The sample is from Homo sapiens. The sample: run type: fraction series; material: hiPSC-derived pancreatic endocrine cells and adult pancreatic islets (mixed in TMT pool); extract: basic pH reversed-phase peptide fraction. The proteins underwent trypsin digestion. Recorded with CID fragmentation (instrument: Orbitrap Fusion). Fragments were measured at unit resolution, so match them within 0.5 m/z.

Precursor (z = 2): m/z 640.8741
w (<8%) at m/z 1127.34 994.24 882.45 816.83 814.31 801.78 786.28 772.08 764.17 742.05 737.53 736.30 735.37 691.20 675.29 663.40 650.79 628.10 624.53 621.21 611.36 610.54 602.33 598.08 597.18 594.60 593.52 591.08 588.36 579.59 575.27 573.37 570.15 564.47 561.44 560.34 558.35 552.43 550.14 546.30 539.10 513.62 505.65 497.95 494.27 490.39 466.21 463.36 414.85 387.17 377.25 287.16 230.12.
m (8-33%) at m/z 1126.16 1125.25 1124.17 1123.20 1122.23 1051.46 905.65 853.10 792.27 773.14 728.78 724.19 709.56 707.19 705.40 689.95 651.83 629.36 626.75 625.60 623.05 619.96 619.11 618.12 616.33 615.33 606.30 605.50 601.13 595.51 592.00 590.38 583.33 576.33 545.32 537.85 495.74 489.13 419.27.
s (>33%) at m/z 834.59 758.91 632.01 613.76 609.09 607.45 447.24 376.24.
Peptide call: [TMT6plex]-GC[Carbamidomethyl]PFTIK[TMT6plex]
Certainty: confident
Chemical formula: C53[13C]8H99N11[15N]2O14S
Error: -2.2 ppm
Matched intensity: 21%
Cleavages seen: 5 of 6
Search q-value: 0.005
Measured neutral mass: 1279.734 Da
Order not fixed by the main ion series: P3-F4
Fragment annotation: 834.59 is y5 | 632.01 is precursor-H2O^2 | 376.24 is y1 | 447.24 is b2 | 905.65 is b6 | 489.13 is y2 or y6-H2O^2 | 419.27 is a2 | 590.38 is y3 | 792.27 is b5 | 377.25 is y1 iso1 | 287.16 is b1 | 573.37 is y3-NH3